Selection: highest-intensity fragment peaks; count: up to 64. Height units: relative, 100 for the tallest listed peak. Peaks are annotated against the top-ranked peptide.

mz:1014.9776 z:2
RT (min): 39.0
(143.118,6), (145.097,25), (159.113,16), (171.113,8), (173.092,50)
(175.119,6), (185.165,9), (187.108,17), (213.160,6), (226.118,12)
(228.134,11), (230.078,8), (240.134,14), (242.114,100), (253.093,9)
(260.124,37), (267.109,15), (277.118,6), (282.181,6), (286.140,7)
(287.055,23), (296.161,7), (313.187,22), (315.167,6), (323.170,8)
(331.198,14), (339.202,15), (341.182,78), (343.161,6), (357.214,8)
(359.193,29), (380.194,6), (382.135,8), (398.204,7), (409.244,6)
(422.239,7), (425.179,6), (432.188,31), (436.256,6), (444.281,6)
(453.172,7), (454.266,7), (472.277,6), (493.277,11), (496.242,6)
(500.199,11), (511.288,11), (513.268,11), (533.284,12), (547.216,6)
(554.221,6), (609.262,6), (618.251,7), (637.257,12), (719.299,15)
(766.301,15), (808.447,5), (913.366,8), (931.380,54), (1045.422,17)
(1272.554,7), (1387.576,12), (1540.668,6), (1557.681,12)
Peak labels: int. IG-CO (143.118) | a2 (145.097) | int. SV-CO (159.113) | int. IG (171.113) | b2 (173.092) | int. VI-CO (185.165) | int. SV (187.108) | int. VI (213.160) | int. NL (228.134) | int. DN (230.078) | b3-H2O (242.114) | int. DH (253.093) | b3 (260.124) | int. HE (267.109) | y2-H2O (277.118) | int. GID (286.140) | a4 (331.198) | b4-H2O (341.182) | int. IDN (343.161) | int. SVIG (357.214) | b4 (359.193) | int. DHE (382.135) | int. TADH (425.179) | y3 (432.188) | a5 (444.281) | int. ADHE (453.172) | b5-H2O (454.266) | b5 (472.277) | int. PDTAD (500.199) | b6-H2O (511.288) | y4 (547.216) | y5 (618.251) | int. PDTADH (637.257) | y6 (719.299) | y8-H2O (913.366) | y8 (931.380) | y9 (1045.422) | y11 (1272.554) | y12 (1387.576) | y14-NH3 (1540.668) | y14 (1557.681)
Best hit: TASVIGIDNLNPDTADHEF, high, 99%
Formula: C87H133N23O33; Bonds covered: 12 of 18; Order not fixed by the main ion series: T1-A2, G6-I7, N9-L10, P12-D13, H17-F19

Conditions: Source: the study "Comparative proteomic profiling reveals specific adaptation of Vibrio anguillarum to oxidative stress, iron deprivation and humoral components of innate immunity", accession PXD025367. Biological source: Vibrio anguillarum. Protease used: trypsin. These are HCD spectra acquired on Q Exactive.